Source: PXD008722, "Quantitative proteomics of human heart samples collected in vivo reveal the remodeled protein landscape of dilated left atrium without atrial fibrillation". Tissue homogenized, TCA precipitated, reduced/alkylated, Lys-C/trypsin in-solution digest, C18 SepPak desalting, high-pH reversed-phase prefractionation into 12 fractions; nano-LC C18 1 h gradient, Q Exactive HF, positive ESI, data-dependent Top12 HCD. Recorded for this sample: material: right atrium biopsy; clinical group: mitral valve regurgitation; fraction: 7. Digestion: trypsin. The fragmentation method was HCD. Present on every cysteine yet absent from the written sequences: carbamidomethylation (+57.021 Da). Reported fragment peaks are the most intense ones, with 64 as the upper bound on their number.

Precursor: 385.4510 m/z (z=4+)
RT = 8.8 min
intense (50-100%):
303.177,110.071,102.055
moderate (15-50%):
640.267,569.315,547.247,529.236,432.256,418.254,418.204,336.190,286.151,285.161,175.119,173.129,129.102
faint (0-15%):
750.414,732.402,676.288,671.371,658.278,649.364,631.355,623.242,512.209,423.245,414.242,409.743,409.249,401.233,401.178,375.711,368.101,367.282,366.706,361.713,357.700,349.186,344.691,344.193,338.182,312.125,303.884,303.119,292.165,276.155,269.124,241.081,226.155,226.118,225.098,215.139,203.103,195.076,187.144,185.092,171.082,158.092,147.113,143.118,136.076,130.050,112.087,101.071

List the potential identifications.
KYKQTTIEEDQR - 0.99

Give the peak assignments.
101.071: imm. Q, 102.055: imm. E, 112.087: imm. R-NH3, 136.076: imm. Y, 158.092: y1-NH3, 175.119: y1, 286.151: y2-NH3, 292.165: b2, 303.177: y2, 366.706: b6-H2O(2+), 375.711: b6(2+), 401.178: y3-NH3, 418.204: y3, 423.245: b7-H2O(2+), 432.256: b7(2+), 529.236: y4-H2O, 547.247: y4, 631.355: b5-H2O, 649.364: b5, 658.278: y5-H2O, 676.288: y5, 732.402: b6-H2O, 750.414: b6

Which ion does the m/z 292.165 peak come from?
m/z 292.165 = b2; the first 2 residues (KY), charge 1+.

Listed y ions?
y1, y2, y3, y4 and y5.